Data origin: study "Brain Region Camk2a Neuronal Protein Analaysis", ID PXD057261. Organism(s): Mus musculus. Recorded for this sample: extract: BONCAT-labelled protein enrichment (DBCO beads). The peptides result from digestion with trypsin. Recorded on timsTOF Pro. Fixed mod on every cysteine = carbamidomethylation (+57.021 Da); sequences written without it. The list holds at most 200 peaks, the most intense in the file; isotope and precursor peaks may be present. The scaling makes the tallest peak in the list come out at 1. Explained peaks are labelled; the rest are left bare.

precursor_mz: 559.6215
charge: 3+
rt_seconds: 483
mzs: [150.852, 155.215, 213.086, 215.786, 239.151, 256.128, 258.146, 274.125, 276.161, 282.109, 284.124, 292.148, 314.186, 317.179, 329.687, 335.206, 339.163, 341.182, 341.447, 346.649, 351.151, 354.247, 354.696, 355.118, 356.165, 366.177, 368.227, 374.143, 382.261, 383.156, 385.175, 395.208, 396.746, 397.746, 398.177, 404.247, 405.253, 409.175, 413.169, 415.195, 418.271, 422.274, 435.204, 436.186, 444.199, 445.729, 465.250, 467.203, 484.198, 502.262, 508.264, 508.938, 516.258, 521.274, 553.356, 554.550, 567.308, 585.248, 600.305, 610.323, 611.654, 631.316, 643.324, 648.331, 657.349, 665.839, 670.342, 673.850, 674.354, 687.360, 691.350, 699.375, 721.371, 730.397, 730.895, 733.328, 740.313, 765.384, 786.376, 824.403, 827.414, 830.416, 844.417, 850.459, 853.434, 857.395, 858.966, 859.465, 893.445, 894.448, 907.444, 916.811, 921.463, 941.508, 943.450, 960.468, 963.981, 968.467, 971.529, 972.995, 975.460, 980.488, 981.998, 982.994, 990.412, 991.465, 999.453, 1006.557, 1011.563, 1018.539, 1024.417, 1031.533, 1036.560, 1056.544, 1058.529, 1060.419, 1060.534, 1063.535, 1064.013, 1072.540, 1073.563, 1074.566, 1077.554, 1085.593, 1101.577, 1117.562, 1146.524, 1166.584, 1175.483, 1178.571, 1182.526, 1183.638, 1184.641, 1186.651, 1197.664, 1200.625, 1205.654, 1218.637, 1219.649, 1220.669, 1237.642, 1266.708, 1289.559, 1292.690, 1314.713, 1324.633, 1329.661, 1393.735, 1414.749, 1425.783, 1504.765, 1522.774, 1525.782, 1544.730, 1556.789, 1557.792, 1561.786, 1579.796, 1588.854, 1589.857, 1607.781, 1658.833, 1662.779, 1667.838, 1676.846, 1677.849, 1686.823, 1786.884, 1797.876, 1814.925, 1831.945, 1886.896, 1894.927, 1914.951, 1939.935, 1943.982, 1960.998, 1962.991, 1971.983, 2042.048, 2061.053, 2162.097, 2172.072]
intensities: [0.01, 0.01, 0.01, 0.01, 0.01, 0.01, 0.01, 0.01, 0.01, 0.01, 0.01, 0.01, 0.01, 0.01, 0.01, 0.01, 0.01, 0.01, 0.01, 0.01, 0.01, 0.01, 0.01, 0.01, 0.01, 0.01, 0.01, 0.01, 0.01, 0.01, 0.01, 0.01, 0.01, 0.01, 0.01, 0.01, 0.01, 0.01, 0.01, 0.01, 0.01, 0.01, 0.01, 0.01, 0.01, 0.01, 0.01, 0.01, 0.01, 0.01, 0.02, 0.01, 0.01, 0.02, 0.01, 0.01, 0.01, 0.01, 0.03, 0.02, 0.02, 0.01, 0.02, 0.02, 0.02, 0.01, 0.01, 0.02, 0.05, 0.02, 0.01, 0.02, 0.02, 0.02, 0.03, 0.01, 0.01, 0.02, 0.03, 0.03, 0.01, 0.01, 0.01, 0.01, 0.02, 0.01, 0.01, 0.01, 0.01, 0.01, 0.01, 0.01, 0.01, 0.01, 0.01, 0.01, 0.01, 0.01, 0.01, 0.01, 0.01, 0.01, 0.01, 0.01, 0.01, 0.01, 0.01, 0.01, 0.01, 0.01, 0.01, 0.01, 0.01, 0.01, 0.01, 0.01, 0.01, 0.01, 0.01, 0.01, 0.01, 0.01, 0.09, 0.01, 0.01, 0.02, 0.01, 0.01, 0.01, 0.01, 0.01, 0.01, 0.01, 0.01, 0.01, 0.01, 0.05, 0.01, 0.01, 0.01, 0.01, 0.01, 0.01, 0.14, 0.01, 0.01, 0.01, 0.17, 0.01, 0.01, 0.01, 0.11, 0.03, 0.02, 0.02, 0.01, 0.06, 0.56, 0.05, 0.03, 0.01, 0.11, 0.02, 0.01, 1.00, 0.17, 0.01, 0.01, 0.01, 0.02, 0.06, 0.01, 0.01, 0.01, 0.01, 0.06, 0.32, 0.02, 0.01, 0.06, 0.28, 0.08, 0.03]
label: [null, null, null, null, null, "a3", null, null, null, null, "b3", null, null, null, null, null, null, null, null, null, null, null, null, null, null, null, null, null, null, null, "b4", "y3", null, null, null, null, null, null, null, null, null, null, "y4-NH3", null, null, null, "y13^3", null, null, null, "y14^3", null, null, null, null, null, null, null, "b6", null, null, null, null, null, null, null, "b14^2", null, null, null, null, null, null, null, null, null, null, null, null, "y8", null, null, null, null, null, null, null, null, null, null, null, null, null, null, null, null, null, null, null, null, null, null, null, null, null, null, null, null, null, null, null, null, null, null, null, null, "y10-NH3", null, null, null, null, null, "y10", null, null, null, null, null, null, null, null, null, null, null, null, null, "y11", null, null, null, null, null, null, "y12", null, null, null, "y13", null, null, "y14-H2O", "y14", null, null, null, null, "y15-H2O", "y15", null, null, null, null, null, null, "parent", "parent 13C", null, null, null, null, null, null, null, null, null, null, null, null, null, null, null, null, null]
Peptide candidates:
* PGETSKPRPFAGGGYR, near certain
PTMs: none
Elemental formula: C74H113N23O22
Share of listed intensity explained: 54%
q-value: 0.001
Protein: NSFL1 cofactor p47 (Nsfl1c, Q9CZ44)
Species: Mus musculus
Peptide ends: one end was not made by the enzyme
Stretches of unproven order: P7-R8, P9-G13, Y15-R16